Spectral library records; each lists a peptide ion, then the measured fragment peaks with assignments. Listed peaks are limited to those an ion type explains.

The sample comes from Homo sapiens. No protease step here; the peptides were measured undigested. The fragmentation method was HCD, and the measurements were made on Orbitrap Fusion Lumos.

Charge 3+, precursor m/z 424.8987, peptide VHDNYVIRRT
(110.0714;20) (immonium H)
(136.0758;5) (immonium Y)
(209.1397;6) (a2)
(230.0771;4) (int(DN))
(237.1347;12) (b2)
(253.0931;5) (int(HD))
(276.1660;1) (y2)
(367.1361;1) (int(HDN))
(391.8756;100) (y9^3)
(393.1405;2) (int(DNY))
(404.2480;1) (y6^2)
(415.2415;3) (y3-NH3)
(452.7563;1) (y7-NH3^2)
(461.2671;33) (y7^2)
(466.2038;1) (b4)
(509.7762;2) (y8-H2O^2)
(510.2695;3) (y8-NH3^2)
(518.7805;70) (y8^2)
(528.3248;11) (y4-NH3)
(530.2000;4) (int(HDNY))
(578.3061;1) (y9-H2O^2)
(578.7982;5) (y9-NH3^2)
(587.3102;25) (y9^2)
(627.3939;5) (y5-NH3)
(629.2684;3) (b5)
(790.4575;3) (y6-NH3)
(904.4980;1) (y7-NH3)
(1019.5276;2) (y8-NH3)
Confidence: 99%

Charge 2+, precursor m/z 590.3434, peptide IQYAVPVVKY
(136.0758;47) (immonium Y)
(182.0813;11) (y1)
(214.1555;9) (a2)
(225.1237;32) (b2-NH3)
(242.1492;79) (b2)
(296.1967;46) (int(VPV))
(310.1762;36) (y2)
(334.1767;9) (int(YAV))
(405.2146;10) (b3)
(409.2443;17) (y3)
(424.2924;27) (int(PVVK))
(431.2307;9) (int(YAVP))
(476.2519;10) (b4)
(605.3657;100) (y5)
(704.4357;18) (y6)
(775.4720;23) (y7)
(938.5349;94) (y8)
(1049.5695;13) (y9-NH3)
Confidence: 99%

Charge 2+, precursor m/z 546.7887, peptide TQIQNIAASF
(120.0808;66) (immonium F)
(131.0815;6) (int(AS-CO))
(159.0764;15) (int(AS))
(166.0862;93) (y1)
(212.1030;7) (b2-H2O)
(228.1345;6) (int(NI))
(230.1134;43) (b2)
(235.1076;19) (y2-H2O)
(242.1505;9) (int(QI))
(253.1182;100) (y2)
(306.1454;7) (y3-H2O)
(324.1549;6) (y3)
(343.1975;9) (b3)
(356.1927;22) (int(IQN))
(427.2301;7) (int(QNIA))
(469.2765;6) (int(IQNI))
(471.2552;7) (b4)
(568.2720;11) (b5-NH3)
(585.2989;33) (b5)
(680.3724;6) (b6-H2O)
(681.3530;9) (b6-NH3)
(698.3826;36) (b6)
(752.3938;13) (b7-NH3)
(769.4217;14) (b7)
(823.4307;6) (b8-NH3)
(840.4620;10) (b8)
Confidence: 99%